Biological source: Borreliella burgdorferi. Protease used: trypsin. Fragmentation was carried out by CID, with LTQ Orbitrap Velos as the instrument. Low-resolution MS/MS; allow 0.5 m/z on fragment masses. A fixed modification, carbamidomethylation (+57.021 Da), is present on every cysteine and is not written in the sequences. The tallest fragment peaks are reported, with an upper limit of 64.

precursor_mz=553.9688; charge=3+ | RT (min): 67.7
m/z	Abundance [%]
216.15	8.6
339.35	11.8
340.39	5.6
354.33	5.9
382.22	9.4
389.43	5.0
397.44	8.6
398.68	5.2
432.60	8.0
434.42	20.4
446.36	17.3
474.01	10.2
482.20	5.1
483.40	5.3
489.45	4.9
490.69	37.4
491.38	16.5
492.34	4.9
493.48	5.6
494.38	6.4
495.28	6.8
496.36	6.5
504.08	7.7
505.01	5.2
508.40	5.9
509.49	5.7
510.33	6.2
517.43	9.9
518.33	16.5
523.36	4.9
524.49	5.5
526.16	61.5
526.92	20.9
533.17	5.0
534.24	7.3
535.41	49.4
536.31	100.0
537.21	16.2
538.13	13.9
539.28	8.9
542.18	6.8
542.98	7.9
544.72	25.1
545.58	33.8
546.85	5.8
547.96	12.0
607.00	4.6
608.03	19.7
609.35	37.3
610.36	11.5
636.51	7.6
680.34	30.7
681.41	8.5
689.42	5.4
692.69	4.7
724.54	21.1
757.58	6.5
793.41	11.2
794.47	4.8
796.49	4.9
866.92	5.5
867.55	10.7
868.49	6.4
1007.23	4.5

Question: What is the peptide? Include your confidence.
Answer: {"IVNEPTAAALAYGIEK": 0.99}

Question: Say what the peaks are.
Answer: y4 at 446.36 | y5 at 609.35 | y6 at 680.34 | y7 at 793.41 | y7^2 at 397.44 | y10^2 at 504.08 | y14^2 at 724.54 | b8 at 796.49 | b9 at 867.55 | b9^2 at 434.42 | b10^2 at 490.69 | b11^2 at 526.16 | b12^2 at 608.03 | b15^2 at 757.58 | b5-18 at 535.41 | b5-17 at 536.31 | b11-18^2 at 517.43 | parent-18^3 at 547.96 | b5-17+i at 537.21 | y5+i at 610.36 | y6+i at 681.41 | y7+i at 794.47 | b9+i at 868.49

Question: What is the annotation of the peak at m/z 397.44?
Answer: Identity of m/z 397.44: y7^2 - the last 7 residues (LAYGIEK), charge 2+.